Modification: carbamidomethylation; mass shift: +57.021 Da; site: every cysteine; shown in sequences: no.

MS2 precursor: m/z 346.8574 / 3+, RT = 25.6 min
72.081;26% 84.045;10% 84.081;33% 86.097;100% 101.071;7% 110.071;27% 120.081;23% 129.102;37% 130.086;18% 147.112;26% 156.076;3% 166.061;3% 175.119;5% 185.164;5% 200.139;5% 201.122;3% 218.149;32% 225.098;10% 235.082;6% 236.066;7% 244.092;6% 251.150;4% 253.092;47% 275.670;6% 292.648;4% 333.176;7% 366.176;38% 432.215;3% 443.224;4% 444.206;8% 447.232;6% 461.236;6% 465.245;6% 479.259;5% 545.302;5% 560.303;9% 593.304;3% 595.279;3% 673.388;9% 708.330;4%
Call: IDHLVQDAK, confident
Precursor mass error: -0.2 ppm
Backbone bonds with an ion: 6 of 8
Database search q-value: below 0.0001
Protein match: Succinate-semialdehyde dehydrogenase (MEDL_68532, A0A8S3VKT0)
Protein positions: 377-385
Species: Mytilus edulis
Order not fixed by the main ion series: I1-H3
Peak identities: {"147.112": "y1+", "218.149": "y2+", "333.176": "y3+", "461.236": "y4+", "560.303": "y5+", "673.388": "y6+", "366.176": "b3+", "479.259": "b4+", "129.102": "y1-H2O+", "130.086": "y1-NH3+", "200.139": "y2-H2O+", "443.224": "y4-H2O+", "444.206": "y4-NH3+", "201.122": "a2+", "225.098": "int DH-CO", "244.092": "int QD", "251.150": "int HL", "253.092": "int DH", "465.245": "int DHLV", "72.081": "Imm-V", "84.045": "Imm-Q-NH3", "84.081": "Imm-K-NH3", "86.097": "Imm-L/I", "101.071": "Imm-Q", "110.071": "Imm-H"}

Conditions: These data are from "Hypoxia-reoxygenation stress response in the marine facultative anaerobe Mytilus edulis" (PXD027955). Sample species: Mytilus edulis. Recorded for this sample: material: digestive gland mitochondria; extract: phosphoprotein enrichment; treatment: hypoxia-reoxygenation (10 min anoxia, 15 min reoxygenation). The digesting enzyme was trypsin. Acquisition instrument: Q Exactive.